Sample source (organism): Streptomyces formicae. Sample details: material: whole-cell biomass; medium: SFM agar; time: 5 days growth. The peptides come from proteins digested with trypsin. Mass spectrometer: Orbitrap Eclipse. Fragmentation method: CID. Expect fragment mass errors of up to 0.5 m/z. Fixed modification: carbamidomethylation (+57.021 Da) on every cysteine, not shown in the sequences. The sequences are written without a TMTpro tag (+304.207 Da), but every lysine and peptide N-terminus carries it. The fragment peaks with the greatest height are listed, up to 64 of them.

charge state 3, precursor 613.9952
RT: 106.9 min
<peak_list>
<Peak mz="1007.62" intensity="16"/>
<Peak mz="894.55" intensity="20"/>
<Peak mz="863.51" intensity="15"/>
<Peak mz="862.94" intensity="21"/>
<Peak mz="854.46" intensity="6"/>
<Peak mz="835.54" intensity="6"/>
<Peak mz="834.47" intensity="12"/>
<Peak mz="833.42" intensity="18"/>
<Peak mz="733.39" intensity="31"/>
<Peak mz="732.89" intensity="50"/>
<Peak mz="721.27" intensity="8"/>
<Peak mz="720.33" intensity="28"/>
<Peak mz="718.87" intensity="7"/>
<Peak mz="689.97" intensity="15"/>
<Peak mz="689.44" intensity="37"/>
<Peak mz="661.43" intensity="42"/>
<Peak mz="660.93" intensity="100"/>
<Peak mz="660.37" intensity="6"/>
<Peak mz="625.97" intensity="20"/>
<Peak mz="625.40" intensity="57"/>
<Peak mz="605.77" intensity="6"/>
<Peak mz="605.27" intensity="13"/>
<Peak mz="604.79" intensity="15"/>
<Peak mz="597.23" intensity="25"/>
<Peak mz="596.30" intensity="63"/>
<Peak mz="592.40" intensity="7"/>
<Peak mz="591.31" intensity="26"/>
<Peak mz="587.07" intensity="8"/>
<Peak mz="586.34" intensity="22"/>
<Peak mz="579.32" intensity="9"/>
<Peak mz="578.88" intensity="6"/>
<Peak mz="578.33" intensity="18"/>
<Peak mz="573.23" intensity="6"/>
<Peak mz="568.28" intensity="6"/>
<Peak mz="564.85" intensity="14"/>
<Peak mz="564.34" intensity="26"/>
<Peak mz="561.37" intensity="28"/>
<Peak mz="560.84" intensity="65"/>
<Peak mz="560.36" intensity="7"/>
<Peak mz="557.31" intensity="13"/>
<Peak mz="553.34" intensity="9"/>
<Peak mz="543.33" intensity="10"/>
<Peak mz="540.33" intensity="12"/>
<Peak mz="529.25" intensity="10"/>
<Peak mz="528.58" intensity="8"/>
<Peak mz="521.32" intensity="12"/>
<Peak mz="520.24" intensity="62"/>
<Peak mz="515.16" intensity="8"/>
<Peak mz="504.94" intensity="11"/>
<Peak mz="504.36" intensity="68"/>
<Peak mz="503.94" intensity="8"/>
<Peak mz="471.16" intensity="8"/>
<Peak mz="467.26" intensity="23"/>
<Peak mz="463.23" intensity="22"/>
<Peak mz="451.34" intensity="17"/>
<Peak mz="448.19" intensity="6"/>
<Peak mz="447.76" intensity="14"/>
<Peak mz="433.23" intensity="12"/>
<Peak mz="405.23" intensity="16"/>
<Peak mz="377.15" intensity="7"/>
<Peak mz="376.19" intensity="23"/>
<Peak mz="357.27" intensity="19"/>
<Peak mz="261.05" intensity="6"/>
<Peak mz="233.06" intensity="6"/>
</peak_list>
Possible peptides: {"DVFVEIIEAGSPYP": "fairly confident, 90%"}
Calculated monoisotopic mass: 1838.9627 Da | Mass error: +0.6 ppm | Intensity explained: 52% | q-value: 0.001 | Protein match: Chaperone protein DnaK (KY5_6294c, A0A291QIA0) | Protein's organism: Streptomyces formicae | Peptide ends: one end was not made by the enzyme | Order not fixed by the main ion series: D1-E5, P12-Y13
Interpreted peaks:
660.93 → b9++
504.36 → b6++
560.84 → b7++
520.24 → y5
625.40 → b8++
732.89 → b11++
689.44 → b10++
720.33 → y7
591.31 → y6
376.19 → y3
463.23 → y4
862.94 → b13++
894.55 → b5
833.42 → y8
1007.62 → b6
521.32 → y5 13C
834.47 → y8 13C
721.27 → y7 13C
592.40 → y6 13C
377.15 → y3 13C
578.88 → y11-H2O++
261.05 → y2-H2O
573.23 → y6-H2O